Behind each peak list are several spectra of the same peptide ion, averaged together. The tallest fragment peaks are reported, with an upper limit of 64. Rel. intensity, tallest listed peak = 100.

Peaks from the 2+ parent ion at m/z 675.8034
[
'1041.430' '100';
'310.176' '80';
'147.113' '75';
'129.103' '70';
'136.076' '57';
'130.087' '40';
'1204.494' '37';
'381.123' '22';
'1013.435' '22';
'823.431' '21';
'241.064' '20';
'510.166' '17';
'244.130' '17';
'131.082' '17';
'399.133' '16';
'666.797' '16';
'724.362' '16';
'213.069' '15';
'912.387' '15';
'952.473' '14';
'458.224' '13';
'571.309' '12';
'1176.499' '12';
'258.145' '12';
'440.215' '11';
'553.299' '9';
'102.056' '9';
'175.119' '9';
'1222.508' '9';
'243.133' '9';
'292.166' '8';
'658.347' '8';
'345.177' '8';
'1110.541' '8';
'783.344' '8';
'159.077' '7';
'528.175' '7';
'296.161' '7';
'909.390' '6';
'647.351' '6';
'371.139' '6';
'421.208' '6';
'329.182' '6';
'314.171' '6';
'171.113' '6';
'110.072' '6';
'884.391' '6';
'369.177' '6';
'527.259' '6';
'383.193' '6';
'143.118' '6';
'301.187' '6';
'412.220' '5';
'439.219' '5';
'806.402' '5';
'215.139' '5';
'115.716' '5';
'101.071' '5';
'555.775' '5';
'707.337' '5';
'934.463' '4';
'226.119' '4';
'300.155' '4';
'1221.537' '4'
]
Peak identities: imm(E) (102.06), y1-H2O (129.10), y1-NH3 (130.09), GT-CO internal (131.08), imm(Y) (136.08), y1 (147.11), GT internal (159.08), a2 (213.07), b2 (241.06), y2-H2O (292.17), y2 (310.18), a4 (371.14), b4-H2O (381.12), b4 (399.13), y6++ (412.22), y3-H2O (421.21), y3 (439.22), b5-H2O (510.17), y8++ (527.26), b5 (528.18), y9++ (555.78), p-H2O++ (666.80), y5-NH3 (707.34), y5 (724.36), b7 (783.34), y6-NH3 (806.40), y6 (823.43), a8 (884.39), b8 (912.39), y7-H2O (934.46), y7 (952.47), a9 (1013.44), b9 (1041.43), y9 (1110.54), a10 (1176.50), b10 (1204.49)
Top candidate: C[Pyro-carbamidomethyl]PGTEVREEYK
Estimated confidence: 99%
Modifications: cyclised carbamidomethylation on C1
Monoisotopic mass: 1349.5922 Da
Explained intensity: 79%
Source protein: Ketol-acid reductoisomerase (NADP(+)) (ilvC, P05793)
Protein positions: 156-166

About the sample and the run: The sample is from Escherichia coli. Peptide fragmentation: HCD.